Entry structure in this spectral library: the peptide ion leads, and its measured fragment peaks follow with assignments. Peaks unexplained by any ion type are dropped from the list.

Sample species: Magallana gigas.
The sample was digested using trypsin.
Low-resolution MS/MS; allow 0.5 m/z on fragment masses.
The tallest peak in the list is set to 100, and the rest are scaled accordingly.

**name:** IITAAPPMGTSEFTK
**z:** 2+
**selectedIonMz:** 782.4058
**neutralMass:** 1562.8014
	399.32/1.8 = b4
	442.34/3.8 = a5
	452.31/8.7 = b5-H2O
	470.35/19.6 = b5
	471.32/4.2 = b5 13C
	547.92/17.6 = y10²⁺
	583.57/4.7 = y11²⁺
	669.56/11.3 = y13²⁺
	712.46/1.5 = y6
	726.10/5.1 = y14²⁺
	769.43/3.6 = y7
	770.46/2.1 = y7 13C
	773.66/22.6 = precursor-H2O²⁺
	997.53/3.9 = y9
	998.53/2.4 = y9 13C
	1076.52/1.5 = y10-H2O
	1094.51/100.0 = y10
	1095.51/55.1 = y10 13C
	1165.58/7.8 = y11
	1166.54/3.3 = y11 13C
	1236.70/2.4 = y12
	1337.63/2.8 = y13
	1338.64/2.4 = y13 13C
Estimated confidence: very strong

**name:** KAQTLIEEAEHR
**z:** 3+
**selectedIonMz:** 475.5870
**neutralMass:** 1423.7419
	175.11/11.1 = y1
	312.30/43.7 = y2
	321.43/9.3 = y5²⁺
	376.82/35.4 = y6-H2O²⁺
	385.53/12.9 = y6²⁺
	441.24/28.5 = y3
	457.26/47.6 = b8²⁺
	469.90/43.3 = precursor-H2O³⁺
	512.25/37.7 = y4
	513.27/8.5 = y4 13C
	524.25/8.6 = b5-H2O
	525.28/17.4 = b5-NH3
	542.28/39.9 = b5
	543.27/9.8 = b5 13C
	549.34/15.5 = y9²⁺
	623.33/9.4 = y5-H2O
	641.31/35.1 = y5
	642.30/9.9 = y5 13C
	648.98/100.0 = y11²⁺
	655.46/33.3 = b6
	656.44/12.3 = b6 13C
	770.27/31.5 = y6
	771.37/10.5 = y6 13C
	784.41/15.8 = b7
	913.46/8.9 = b8
Estimated confidence: very strong